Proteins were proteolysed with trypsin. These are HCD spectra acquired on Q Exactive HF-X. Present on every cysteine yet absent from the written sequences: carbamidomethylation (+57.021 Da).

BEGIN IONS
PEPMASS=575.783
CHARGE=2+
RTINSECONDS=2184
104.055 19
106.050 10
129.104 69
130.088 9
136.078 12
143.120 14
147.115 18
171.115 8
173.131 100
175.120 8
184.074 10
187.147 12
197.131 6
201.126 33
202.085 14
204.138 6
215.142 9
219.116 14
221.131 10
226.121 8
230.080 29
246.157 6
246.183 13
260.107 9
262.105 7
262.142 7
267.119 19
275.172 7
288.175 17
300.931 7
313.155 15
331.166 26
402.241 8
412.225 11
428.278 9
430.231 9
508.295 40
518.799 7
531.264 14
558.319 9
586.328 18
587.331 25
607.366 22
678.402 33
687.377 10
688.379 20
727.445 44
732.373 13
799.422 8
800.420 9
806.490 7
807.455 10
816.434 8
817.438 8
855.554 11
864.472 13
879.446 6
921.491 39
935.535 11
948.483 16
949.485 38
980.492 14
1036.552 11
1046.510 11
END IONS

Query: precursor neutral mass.
Mass (neutral) 1149.551 Da, computed as (m/z − 1.00728) × 2.

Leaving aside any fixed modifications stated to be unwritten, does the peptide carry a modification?
Modifications to report: none.

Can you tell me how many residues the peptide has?
Its length is 11 residues.

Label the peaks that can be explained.
175.120 = y1, 508.295 = y4, 607.366 = y5, 678.402 = y6, 864.472 = y8, 921.491 = y9, 230.080 = b2, 202.085 = a2, 136.078 = Imm-Y

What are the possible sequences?
DNGGEAVGLYR (90%)

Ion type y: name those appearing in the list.
y1, y4, y5, y6, y8 and y9.

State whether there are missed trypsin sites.
The peptide contains none.

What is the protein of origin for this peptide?
Phosphoenolpyruvate-protein phosphotransferase (ptsP, A0A5F0N0H4, Carnobacterium divergens), residues 288 to 298.